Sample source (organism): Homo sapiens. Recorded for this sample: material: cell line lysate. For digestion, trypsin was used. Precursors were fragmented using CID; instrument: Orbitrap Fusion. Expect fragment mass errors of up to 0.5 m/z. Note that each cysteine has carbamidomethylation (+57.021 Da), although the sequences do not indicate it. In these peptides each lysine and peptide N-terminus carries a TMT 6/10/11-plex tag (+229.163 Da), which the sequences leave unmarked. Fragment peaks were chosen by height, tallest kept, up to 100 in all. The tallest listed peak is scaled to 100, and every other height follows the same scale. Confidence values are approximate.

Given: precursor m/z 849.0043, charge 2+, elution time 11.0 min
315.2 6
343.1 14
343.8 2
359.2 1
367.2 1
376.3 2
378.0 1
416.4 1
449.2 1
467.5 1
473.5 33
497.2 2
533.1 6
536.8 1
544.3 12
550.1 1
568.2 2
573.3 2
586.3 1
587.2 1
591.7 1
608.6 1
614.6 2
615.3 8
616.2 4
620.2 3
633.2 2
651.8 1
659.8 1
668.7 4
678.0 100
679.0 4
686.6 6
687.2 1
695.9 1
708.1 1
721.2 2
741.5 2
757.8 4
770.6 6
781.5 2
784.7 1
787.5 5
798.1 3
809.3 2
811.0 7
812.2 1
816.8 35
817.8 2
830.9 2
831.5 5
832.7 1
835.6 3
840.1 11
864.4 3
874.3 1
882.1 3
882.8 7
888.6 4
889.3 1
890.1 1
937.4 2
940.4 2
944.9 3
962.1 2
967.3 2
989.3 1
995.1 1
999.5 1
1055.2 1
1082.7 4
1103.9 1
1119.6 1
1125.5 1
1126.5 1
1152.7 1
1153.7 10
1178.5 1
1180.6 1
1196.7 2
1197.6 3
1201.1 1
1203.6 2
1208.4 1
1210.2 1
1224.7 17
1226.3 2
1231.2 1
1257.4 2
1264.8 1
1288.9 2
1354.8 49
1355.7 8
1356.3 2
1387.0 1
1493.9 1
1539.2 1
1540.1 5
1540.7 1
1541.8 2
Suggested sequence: IPGPSQTTAAAPK (confident, 99%)
Modifications: only the fixed ones
Backbone bonds with an ion: 7 of 12
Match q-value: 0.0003
Neutral mass: 1695.994 Da
Order not shown by the fragments: P2-Q6, P12-K13
Interpreted peaks:
y2 473.5
y3 544.3
y4 615.3
y5 686.6
y6 787.5
y7 888.6
y12 1354.8
y12 2+ 678.0
b1 343.1
b9 1082.7
b10 1153.7
b11 1224.7
y6-NH3 770.6
a1 315.2
a11 1196.7
precursor-H2O 2+ 840.1
y4 isotope 616.2
y12 isotope 1355.7